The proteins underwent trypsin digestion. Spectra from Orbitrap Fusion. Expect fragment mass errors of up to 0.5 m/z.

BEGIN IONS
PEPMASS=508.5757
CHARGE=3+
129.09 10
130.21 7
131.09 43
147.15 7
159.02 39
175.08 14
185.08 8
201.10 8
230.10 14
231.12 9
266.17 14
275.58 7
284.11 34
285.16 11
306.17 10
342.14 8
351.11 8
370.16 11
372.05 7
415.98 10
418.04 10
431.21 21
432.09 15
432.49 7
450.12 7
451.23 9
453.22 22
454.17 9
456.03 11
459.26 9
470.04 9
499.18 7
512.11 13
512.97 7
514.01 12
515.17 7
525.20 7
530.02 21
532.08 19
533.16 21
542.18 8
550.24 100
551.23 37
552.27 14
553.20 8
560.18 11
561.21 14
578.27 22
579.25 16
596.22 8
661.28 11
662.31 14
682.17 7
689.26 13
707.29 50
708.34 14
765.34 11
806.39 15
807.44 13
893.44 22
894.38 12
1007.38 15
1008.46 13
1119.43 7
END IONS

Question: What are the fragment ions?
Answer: 147.15 y1 +K | 284.11 y2 +H | 431.21 y3 +F | 578.27 y4 +F | 707.29 y5 +E | 806.39 y6 +V | 893.44 y7 +S | 1007.38 y8 +N | 456.03 y12^3 | 159.02 b2 +SA | 129.09 y1-H2O | 266.17 y2-H2O | 561.21 y4-NH3 | 1119.43 y9-NH3 | 370.16 b5-H2O | 499.18 b6-H2O | 131.09 a2 | 689.26 b13^2 or y5-H2O | 708.34 y5+i | 894.38 y7+i

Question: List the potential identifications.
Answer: SATGAENSVEFFHK
Probability correct: 99%

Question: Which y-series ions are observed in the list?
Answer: y1, y2, y3, y4, y5, y6, y7, y8 and y12.

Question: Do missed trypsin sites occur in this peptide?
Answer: Zero missed sites.

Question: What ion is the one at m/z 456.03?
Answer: At m/z 456.03 the ion is y12^3, which denotes the last 12 residues (TGAENSVEFFHK), charge 3+.